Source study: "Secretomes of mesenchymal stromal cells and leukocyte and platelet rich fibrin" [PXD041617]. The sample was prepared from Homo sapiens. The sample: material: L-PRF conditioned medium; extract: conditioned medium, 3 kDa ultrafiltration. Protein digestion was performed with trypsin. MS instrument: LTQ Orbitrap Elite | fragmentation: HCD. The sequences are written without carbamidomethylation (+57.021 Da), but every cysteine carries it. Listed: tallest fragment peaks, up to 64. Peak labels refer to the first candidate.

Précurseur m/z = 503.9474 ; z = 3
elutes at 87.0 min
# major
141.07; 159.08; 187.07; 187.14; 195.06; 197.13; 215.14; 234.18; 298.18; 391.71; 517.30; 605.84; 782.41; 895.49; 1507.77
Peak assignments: 517.30 (y(4)), 782.41 (y(6)), 391.71 (y(6)++), 895.49 (y(7)), 605.84 (y(10)++), 187.07 (b(2)), 159.08 (a(2)), 187.14 (internal LT-CO), 197.13 (internal LT-H2O), 215.14 (internal LT)
ID: GELTTLIHQLQEK - 90%
PTMs: none | Chemical formula: C66H112N18O22 | Calculated monoisotopic mass: 1508.8199 Da | Intensity explained: 72% | Cleavages seen: 5 of 12 | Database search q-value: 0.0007 | Protein's organism: Homo sapiens | Measured neutral mass: 1508.820 Da | Order taken from the database: G1-E2, T4-L6, H8-Q9, L10-K13